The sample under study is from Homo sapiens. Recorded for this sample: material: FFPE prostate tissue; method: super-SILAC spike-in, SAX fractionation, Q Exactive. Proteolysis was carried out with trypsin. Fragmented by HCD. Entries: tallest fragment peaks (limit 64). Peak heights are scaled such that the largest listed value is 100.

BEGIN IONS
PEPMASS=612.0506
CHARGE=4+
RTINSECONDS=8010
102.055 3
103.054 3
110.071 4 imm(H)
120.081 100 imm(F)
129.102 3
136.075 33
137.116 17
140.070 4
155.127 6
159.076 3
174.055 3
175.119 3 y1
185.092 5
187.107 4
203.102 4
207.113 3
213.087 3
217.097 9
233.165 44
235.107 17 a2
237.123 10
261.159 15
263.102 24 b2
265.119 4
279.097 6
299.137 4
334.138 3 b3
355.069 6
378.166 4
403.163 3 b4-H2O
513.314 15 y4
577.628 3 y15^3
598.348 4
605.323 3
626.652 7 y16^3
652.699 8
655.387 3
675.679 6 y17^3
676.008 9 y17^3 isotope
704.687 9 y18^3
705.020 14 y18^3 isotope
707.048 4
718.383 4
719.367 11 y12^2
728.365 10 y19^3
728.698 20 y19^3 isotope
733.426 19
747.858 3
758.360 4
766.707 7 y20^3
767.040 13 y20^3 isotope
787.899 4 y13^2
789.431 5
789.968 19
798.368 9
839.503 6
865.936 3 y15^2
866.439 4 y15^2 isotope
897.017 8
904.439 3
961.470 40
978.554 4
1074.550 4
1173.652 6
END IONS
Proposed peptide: FDASFFGVHPKQAHTM[+15.9949]DPQLR (0.99)
Elemental formula: C110H161N31O31S | Mass error: +1.5 ppm | Bonds covered: 10 of 20 | Observed mass: 2444.173 Da | Order taken from the database: G7-V8, P10-D17, P18-L20